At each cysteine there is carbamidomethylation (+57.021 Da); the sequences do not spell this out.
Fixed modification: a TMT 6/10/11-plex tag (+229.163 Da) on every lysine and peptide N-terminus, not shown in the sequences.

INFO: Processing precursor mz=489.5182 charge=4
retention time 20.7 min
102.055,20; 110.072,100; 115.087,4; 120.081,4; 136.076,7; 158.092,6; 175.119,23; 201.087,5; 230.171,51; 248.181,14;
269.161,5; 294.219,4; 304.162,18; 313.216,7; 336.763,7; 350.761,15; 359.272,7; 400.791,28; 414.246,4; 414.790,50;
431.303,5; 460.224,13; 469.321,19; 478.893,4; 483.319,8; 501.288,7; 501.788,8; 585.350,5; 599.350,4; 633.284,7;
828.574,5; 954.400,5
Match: KLQHELDEAEER 50% / KIQHELDEAEER 50%
Peak labels (best match):
m/z 102.055: Imm-E
m/z 110.072: Imm-H
m/z 158.092: y1-17
m/z 175.119: y1
m/z 201.087: internal-EA
m/z 230.171: whole tag
m/z 294.219: b1^2+
m/z 304.162: y2
m/z 350.761: b2^2+
m/z 414.790: b3^2+
m/z 483.319: b4^2+
m/z 633.284: y5
m/z 828.574: b3

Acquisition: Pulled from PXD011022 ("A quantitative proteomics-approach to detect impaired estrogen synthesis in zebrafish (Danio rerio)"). Organism(s): Danio rerio. Recorded for this sample: material: liver; time: 21 days exposure. The proteins underwent trypsin digestion. Run on Q Exactive.